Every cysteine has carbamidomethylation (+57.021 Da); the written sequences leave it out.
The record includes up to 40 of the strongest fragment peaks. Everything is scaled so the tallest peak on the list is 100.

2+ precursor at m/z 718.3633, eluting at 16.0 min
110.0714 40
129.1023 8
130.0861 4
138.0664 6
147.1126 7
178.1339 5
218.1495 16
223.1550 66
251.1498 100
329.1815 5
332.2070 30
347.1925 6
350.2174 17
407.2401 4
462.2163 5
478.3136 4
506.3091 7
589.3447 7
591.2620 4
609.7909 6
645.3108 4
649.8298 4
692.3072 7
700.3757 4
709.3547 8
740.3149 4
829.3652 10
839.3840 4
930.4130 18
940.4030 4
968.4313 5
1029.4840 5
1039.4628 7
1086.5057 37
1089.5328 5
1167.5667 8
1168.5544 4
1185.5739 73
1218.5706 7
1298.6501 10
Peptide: HLVGVTHTEDEAK [0.99]
Modifications: none
Monoisotopic mass: 1434.7103 Da
Precursor mass error: +1.2 ppm
Matched intensity: 93%
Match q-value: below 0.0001
Protein: Cytochrome c1 (A0A7M7TDP1)
Assignments: {"H immonium": 110.07, "y1-H2O": 129.10, "y1-NH3": 130.09, "y1": 147.11, "y2": 218.15, "a2": 223.16, "b2": 251.15, "y3-H2O": 329.18, "b3-H2O": 332.21, "y3": 347.19, "b3": 350.22, "b4": 407.24, "y4": 462.22, "a5": 478.31, "b5": 506.31, "b6-H2O": 589.34, "y5": 591.26, "b11++": 609.79, "b12++": 645.31, "y12++": 649.83, "y6": 692.31, "parent-H2O++": 709.35, "y7": 829.37, "y8": 930.41, "y9": 1029.48, "y10": 1086.51, "b10": 1089.53, "y11-H2O": 1167.57, "y11-NH3": 1168.55, "y11": 1185.57, "b11": 1218.57, "y12": 1298.65}

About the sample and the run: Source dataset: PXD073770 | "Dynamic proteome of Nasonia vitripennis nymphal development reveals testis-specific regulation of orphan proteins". Sampled organism(s): Nasonia vitripennis. Proteolysis was carried out with trypsin. Run on Q Exactive HF.